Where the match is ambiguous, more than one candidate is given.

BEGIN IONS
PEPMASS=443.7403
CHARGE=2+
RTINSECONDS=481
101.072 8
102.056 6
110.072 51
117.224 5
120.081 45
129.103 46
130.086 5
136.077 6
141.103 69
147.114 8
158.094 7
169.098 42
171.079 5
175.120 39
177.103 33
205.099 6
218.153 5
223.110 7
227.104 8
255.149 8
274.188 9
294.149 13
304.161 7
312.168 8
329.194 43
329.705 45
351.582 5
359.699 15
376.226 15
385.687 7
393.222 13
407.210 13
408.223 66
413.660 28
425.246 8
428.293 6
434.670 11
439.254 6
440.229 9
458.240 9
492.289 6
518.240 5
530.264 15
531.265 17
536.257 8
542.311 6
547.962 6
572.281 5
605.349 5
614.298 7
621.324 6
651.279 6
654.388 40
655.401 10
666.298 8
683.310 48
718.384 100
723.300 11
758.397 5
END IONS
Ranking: {"APPEVVM(+15.99)K": 0.99}
Modified residues: oxidation on M7
Molecular formula: C39H67N9O12S
Theoretical neutral mass: 885.4630 Da
Mass error: +3.4 ppm
Intensity explained: 44%
Bond coverage: 7 of 7
Source protein: Valine--tRNA ligase (valS, A0A8S0XA20)
Observed mass: 885.466 Da
Stretches of unproven order: none
Assignments: 102.06 -> immonium E | 129.10 -> y1-18 | 130.09 -> y1-17 | 141.10 -> a2 | 147.11 -> y1 | 169.10 -> b2 | 294.15 -> y2 | 359.70 -> y6^2 | 376.23 -> y7-64^2 | 393.22 -> y3 | 408.22 -> y7^2 | 425.25 -> internal PEVV | 428.29 -> y4-64 | 492.29 -> y4 | 572.28 -> internal PEVVM(+15.99) | 621.32 -> y5 | 654.39 -> y6-64 | 718.38 -> y6

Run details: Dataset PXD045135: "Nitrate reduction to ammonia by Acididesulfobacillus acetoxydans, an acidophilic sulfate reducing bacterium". The sample under study is from Acididesulfobacillus acetoxydans. Sample conditions: strain: DSM 29876; material: cells; medium: anoxic basal medium with glycerol and yeast extract; time: mid-exponential phase; treatment: sulfate as electron acceptor (20 mM sulfate). Cleavage enzyme: trypsin. Instrument and fragmentation method: Orbitrap Exploris 480, HCD.